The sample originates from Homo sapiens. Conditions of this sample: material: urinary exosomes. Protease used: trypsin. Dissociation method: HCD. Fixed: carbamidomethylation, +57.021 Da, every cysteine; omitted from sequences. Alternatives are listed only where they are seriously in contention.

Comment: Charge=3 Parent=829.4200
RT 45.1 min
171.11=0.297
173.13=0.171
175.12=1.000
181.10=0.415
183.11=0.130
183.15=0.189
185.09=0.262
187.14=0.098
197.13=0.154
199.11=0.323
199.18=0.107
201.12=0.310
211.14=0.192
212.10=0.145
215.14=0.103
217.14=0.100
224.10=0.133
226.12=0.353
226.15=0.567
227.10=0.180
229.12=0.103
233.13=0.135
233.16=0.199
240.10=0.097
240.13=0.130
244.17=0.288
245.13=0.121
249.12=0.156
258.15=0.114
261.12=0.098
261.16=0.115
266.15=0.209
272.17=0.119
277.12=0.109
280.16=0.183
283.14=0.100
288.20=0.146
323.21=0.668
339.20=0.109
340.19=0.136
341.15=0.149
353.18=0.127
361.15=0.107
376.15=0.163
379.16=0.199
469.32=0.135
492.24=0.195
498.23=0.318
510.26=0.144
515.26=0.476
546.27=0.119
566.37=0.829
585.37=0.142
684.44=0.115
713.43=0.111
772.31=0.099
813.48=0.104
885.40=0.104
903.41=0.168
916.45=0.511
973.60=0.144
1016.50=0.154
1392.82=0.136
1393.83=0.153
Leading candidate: EPTSLM[+15.9949]DILPTVASVSGGSLPQDR
Match confidence: good, 90%
Also possible: none found
Modifications: oxidation on M6 | Monoisotopic mass: 2485.2370 Da | Error: +0.5 ppm | Backbone bonds with an ion: 6 of 23 | Protein's organism: Homo sapiens
Fragment matches: 175.12 [y1], 199.11 [a2], 227.10 [b2], 240.13 [internal VAS-H2O], 249.12 [y4-H2O++], 258.15 [internal VAS], 339.20 [internal LPQ], 341.15 [internal PQD], 376.15 [internal LM[+15.9949]D], 498.23 [y4-NH3], 510.26 [b5-H2O], 515.26 [y4], 772.31 [b7-H2O], 885.40 [b8-H2O], 903.41 [b8], 916.45 [y9], 1016.50 [b9]